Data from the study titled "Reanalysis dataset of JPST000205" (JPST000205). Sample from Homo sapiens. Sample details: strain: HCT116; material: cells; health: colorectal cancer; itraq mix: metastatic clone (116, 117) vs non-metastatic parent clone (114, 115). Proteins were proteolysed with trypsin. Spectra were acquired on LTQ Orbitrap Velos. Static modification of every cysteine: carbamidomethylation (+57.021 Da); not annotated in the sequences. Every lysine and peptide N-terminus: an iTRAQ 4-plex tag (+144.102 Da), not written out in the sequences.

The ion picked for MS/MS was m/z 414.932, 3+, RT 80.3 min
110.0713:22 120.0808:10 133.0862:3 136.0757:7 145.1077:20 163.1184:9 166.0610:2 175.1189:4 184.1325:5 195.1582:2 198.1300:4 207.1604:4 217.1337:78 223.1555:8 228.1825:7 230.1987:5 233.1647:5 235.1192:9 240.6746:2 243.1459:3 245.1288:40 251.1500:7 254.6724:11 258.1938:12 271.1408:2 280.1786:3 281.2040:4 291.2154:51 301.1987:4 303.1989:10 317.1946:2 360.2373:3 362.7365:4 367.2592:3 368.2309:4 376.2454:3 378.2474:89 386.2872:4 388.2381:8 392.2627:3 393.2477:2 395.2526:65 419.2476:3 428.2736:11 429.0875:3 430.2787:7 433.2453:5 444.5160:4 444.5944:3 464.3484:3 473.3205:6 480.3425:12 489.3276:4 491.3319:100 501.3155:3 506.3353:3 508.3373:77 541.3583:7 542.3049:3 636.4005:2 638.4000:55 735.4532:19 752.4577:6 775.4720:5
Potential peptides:
1. IHIPFISK, 99%
Explained intensity: 81%
Backbone bonds with an ion: 7 of 7
Protein match: COP9 signalosome complex subunit 2 (COPS2, P61201)
Taxon: Homo sapiens
Neutral mass: 1241.774 Da
Stretches of unproven order: none
Peak identities:
291.2154 y1
378.2474 y2
491.3319 y3
638.4000 y4
735.4532 y5
368.2309 y5 2+
258.1938 b1
395.2526 b2
198.1300 b2 2+
508.3373 b3
254.6724 b3 2+
303.1989 b4 2+
752.4577 b5
360.2373 y2-H2O
473.3205 y3-H2O
230.1987 a1
367.2592 a2
480.3425 a3
217.1337 int PF-CO
223.1555 int HI-CO
245.1288 int PF
251.1500 int HI
110.0713 immonium H
120.0808 immonium F
145.1077 whole tag